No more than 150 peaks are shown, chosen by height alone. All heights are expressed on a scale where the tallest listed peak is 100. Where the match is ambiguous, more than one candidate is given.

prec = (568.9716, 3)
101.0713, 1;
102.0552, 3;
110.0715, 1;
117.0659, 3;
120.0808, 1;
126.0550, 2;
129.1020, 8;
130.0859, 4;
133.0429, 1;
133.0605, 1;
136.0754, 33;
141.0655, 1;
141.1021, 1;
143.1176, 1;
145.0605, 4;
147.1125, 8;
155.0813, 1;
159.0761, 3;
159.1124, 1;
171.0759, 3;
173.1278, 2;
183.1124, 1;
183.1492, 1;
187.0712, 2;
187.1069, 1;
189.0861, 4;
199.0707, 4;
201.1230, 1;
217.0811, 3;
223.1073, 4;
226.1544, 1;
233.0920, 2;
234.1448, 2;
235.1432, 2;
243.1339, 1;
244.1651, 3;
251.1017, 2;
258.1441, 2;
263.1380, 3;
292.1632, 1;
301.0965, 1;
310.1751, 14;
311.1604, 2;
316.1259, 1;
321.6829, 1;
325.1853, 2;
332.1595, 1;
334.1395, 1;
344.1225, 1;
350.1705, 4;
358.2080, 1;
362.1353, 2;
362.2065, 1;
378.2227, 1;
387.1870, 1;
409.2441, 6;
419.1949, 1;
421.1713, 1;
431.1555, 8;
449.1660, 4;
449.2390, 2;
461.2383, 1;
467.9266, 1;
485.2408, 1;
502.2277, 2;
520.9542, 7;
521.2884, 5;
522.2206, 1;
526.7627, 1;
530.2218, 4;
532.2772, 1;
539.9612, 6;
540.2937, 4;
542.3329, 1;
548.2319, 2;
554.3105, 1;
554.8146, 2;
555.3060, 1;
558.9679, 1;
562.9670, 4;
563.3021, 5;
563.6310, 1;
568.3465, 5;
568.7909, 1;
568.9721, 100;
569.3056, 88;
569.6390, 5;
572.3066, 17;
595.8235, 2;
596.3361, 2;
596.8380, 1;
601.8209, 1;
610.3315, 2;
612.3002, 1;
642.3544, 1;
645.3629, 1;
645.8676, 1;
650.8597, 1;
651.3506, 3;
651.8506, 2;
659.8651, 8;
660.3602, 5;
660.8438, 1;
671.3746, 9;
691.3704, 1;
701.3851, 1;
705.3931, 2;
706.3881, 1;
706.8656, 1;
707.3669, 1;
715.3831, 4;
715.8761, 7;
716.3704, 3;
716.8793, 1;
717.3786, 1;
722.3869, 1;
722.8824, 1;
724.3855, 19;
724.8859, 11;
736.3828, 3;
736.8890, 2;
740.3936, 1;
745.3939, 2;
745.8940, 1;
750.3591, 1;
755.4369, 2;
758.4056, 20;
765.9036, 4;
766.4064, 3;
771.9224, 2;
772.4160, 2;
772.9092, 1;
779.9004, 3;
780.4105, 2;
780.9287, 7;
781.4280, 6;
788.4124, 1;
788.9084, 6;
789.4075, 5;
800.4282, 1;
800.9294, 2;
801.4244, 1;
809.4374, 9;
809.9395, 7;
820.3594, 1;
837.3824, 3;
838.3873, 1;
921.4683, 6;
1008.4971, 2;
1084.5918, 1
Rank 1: SGIEVRLISERAC(cam)SK, secure
Elemental formula: C70H125N23O24S | Theoretical neutral mass: 1703.8989 Da | Share of listed intensity explained: 59% | Backbone bonds with an ion: 12 of 14 | Taxon: Homo sapiens | Neutral mass: 1703.893 Da
Ion assignments:
- precursor+++, 568.9721
- precursor+++ 13C, 569.3056
- y12++, 724.3855
- y12++ 13C, 724.8859
- y14++, 809.4374
- y11++, 659.8651
- y1, 147.1125
- y1-H2O, 129.1020
- y14++ 13C, 809.9395
- y13++, 780.9287
- y13+++, 520.9542
- y12-NH3++, 715.8761
- y13++ 13C, 781.4280
- y14+++, 539.9612
- precursor+++ 13C2, 569.6390
- y13+++ 13C, 521.2884
- precursor-H2O+++ 13C, 563.3021
- y12-H2O++, 715.3831
- y1-NH3, 130.0859
- precursor-H2O+++, 562.9670
- y14+++ 13C, 540.2937
- b2, 145.0605
- imm(E), 102.0552
- b13++, 736.3828
- y7, 837.3824
- y11-NH3++, 651.3506
- a2, 117.0659
- b14++, 779.9004
- y13-NH3++, 772.4160
- y11-NH3++ 13C, 651.8506
- b3, 258.1441
- b7, 755.4369
- y14-NH3++, 800.9294
- b13++ 13C, 736.8890
- y10++, 610.3315
- y5++, 311.1604
- y2, 234.1448
- y13-H2O++, 771.9224
- b6, 642.3544
- imm(C(cam)), 133.0429
- y14-H2O++, 800.4282
- y14-NH3++ 13C, 801.4244
- b6++, 321.6829
- y7 13C, 838.3873
- y7++, 419.1949
- b10, 1084.5918
- y11-H2O++, 650.8597
- y7-NH3, 820.3594
- y10-NH3++, 601.8209
- y6, 750.3591
- b4, 387.1870
- b7++, 378.2227
- y9++, 532.2772
Probably mixed in: ESYSVYVYK/2 at m/z 569.27, with b2 217.0811, y2 310.1751, y3 409.2441, y4 572.3066, y5 671.3746, y6 758.4056, y7 921.4683, y8 1008.4971

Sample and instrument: The sample was prepared from Homo sapiens. Conditions of this sample: material: brain; extract: sarkosyl-insoluble fraction; method: label-free LC-MS/MS, Q Exactive Plus. Proteins were proteolysed with trypsin. Fragmentation = HCD.